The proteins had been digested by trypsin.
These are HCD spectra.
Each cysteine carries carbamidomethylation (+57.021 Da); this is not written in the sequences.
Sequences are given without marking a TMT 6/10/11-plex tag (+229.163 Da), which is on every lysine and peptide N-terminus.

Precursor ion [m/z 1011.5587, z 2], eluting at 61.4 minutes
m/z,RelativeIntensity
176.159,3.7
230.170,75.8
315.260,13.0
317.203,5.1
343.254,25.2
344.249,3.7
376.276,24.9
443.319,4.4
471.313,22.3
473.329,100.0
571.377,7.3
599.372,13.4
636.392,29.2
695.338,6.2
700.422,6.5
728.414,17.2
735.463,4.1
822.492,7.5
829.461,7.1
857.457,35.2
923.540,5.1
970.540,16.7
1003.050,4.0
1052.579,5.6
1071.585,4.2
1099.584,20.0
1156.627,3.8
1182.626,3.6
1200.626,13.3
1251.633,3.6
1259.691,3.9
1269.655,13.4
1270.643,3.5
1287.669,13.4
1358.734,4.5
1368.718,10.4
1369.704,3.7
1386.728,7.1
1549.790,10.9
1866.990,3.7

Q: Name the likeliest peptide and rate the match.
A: LQQEELETSVYPK
Posterior probability: 0.99

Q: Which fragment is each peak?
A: 230.170 whole tag; 315.260 a1; 343.254 b1; 376.276 y1; 443.319 a2; 471.313 b2; 473.329 y2; 571.377 a3; 599.372 b3; 636.392 y3; 700.422 a4; 728.414 b4; 735.463 y4; 822.492 y5; 829.461 a5; 857.457 b5; 923.540 y6; 970.540 b6; 1003.050 prec-17(2+); 1052.579 y7; 1071.585 a7; 1099.584 b7; 1182.626 b8-18; 1200.626 b8; 1269.655 b9-18; 1270.643 b9-17; 1287.669 b9; 1358.734 a10; 1368.718 b10-18; 1369.704 b10-17; 1386.728 b10; 1549.790 b11

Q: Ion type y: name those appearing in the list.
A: y1, y2, y3, y4, y5, y6 and y7.

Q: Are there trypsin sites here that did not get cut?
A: Zero missed sites.

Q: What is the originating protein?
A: Death-inducer obliterator 1 (Dido1, Q8C9B9, Mus musculus), residues 1213 to 1225.

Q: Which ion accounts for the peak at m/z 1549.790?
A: The peak at m/z 1549.790 belongs to b11, i.e. the first 11 residues (LQQEELETSVY), charge 1+.